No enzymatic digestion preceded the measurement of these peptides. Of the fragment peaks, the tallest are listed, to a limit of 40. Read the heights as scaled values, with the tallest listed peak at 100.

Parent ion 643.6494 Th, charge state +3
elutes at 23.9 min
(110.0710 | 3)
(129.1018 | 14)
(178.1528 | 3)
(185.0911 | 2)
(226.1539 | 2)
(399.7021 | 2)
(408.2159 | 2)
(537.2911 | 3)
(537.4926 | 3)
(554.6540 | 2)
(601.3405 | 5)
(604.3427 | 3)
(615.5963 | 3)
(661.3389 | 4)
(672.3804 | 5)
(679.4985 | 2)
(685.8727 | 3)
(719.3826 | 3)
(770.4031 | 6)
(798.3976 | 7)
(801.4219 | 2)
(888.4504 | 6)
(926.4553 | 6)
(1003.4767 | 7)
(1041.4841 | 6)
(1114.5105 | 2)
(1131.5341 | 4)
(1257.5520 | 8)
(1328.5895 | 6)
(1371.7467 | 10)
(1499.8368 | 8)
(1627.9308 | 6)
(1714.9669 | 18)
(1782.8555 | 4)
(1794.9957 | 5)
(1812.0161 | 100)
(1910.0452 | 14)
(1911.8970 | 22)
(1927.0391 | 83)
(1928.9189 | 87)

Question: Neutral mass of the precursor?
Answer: Neutral mass: 1927.926 Da; formula: (m/z − 1.00728) × 3.

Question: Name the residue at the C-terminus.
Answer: Glutamine [Q].

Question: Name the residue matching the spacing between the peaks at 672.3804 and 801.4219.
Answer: Peak-to-peak difference 129.0415; matches glutamate (E), residue mass 129.0426.

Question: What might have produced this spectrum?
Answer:
- VRQNYHQDSEAAINRQ (99%)

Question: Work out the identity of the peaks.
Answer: 110.0710 is immonium H | 399.7021 is b6++ | 601.3405 is y5 | 661.3389 is b5 | 672.3804 is y6 | 770.4031 is a6 | 798.3976 is b6 | 801.4219 is y7 | 888.4504 is y8 | 926.4553 is b7 | 1003.4767 is y9 | 1041.4841 is b8 | 1114.5105 is y10-NH3 | 1131.5341 is y10 | 1257.5520 is b10 | 1328.5895 is b11 | 1782.8555 is b15 | 1928.9189 is prec